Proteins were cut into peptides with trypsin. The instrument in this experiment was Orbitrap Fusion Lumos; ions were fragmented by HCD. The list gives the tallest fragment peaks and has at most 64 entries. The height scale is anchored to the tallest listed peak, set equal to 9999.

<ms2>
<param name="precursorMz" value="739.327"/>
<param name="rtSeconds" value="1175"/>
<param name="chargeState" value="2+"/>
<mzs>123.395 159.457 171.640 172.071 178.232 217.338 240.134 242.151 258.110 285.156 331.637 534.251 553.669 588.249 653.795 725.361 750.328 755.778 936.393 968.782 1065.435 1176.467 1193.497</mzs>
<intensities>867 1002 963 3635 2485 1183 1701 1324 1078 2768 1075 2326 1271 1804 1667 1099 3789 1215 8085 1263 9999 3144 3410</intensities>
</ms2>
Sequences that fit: {"GNLQEGESEGDSQK": "fairly confident, 90%"}
Formula: C57H92N18O28
Cleavages seen: 6 of 13
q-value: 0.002
Neutral mass: 1476.639 Da
Peptide ends: one end was not made by the enzyme
Marked peaks: 1065.435 y10; 936.393 y9; 750.328 y7; 172.071 b2; 1193.497 y11; 1176.467 y11-NH3; 285.156 b3; 534.251 y5; 588.249 y11-H2O++; 653.795 y12++; 242.151 internal-LQ; 258.110 internal-QE